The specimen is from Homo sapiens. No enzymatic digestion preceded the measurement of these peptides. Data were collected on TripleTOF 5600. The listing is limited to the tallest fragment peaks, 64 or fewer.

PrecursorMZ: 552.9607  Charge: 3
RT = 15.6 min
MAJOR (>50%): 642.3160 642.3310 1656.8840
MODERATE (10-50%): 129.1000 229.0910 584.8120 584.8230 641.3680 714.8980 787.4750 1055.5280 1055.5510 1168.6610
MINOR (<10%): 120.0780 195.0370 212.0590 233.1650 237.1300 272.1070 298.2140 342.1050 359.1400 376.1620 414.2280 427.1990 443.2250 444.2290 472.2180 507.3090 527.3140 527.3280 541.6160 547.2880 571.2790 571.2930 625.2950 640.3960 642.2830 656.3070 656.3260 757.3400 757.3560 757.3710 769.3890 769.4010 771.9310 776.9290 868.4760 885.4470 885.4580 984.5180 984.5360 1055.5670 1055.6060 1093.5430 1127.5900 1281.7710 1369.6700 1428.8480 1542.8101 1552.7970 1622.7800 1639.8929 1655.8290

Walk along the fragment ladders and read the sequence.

Precursor m/z 552.9607, charge 3+, neutral mass 1655.860 Da.

The y ladder begins at 19.018 (water plus a proton) and is read from the C-terminus:
y 642.3160: +623.2982 = a gap, not read here
y 757.3400: +115.0240 = D
y 885.4470: +128.1070 = K
y 984.5180: +99.0710 = V
y 1055.5510: +71.0330 = A
From the final y ion to the whole peptide (MH+): 601.32 = a gap, not read here

b series from the N-terminal end, starting value H+ (1.007):
b2 229.0910: +228.0837 = perhaps M + P, or N + N (order unknown)
b3 376.1620: +147.0710 = F

From b 376.1620, y 1055.5510 and the neutral mass: 226.16 = possibly L/I + L/I

What the steps support is {228.0837}F{226.16}AVKD{623.2982}; they leave the rest open.

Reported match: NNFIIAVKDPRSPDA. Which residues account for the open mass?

The gap of 228.0837 is NN, calculated 228.086.
The gap of 226.16 is II, calculated 226.168.
The gap of 623.2982 is PRSPDA, calculated 623.303.
The whole peptide comes to 1655.863 Da, against 1655.860 measured.

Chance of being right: 99%
Explained peaks: y6 642.3160 | y7 757.3400 | y8 885.4470 | y8++ 443.2250 | y9 984.5180 | y10 1055.5510 | y11 1168.6610 | y11++ 584.8230 | y12++ 641.3680 | y13++ 714.8980 | y14 1542.8101 | y14++ 771.9310 | b2 229.0910 | b3 376.1620 | y6-NH3 625.2950 | b2-NH3 212.0590 | b3-NH3 359.1400 | b4-NH3 472.2180 | b6-NH3 656.3260 | precursor-NH3+++ 547.2880 | precursor 1656.8840 | internal IIA 298.2140 | imm. F 120.0780